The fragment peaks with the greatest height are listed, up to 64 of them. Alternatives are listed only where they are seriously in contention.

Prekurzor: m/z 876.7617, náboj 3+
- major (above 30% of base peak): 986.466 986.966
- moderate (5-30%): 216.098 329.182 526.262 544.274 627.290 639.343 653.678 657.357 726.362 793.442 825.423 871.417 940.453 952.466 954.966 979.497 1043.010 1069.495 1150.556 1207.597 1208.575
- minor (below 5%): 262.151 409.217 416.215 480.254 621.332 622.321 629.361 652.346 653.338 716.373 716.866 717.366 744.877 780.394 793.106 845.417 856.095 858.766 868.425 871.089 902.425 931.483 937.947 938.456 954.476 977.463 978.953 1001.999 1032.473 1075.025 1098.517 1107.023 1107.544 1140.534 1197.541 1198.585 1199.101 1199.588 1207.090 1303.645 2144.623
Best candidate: SQLSQLPPHSIDQGAEDVVM(ox)AFSR (confidence 0.99)
Modified residues: oxidation on M20
Chemical formula: C112H178N32O39S
Mass error: -0.6 ppm
Intensity explained: 77%
Measured neutral mass: 2627.263 Da
Order not fixed by the main ion series: S1-Q2, P8-D12, S23-R24
Identified fragments: 262.151 y2 | 409.217 y3 | 480.254 y4 | 627.290 y5 | 726.362 y6 | 825.423 y7 | 940.453 y8 | 1069.495 y9 | 1140.534 y10 | 1197.541 y11 | 937.947 y17 2+ | 986.466 y18 2+ | 1043.010 y19 2+ | 1107.023 y20 2+ | 1150.556 y21 2+ | 1207.090 y22 2+ | 216.098 b2 | 329.182 b3 | 416.215 b4 | 544.274 b5 | 657.357 b6 | 1303.645 b12 | 652.346 b12 2+ | 716.373 b13 2+ | 744.877 b14 2+ | 780.394 b15 2+ | 902.425 b17 2+ | 1075.025 b20 2+ | 977.463 y18-H2O 2+ | 1098.517 y20-NH3 2+ | 1198.585 y22-NH3 2+ | 526.262 b5-H2O | 639.343 b6-H2O | 629.361 a6 | 871.089 parent-NH3 3+ | 871.417 parent-NH3 3+ 13C | 986.966 y18 2+ 13C

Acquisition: organism=Homo sapiens. Peptide fragmentation: HCD.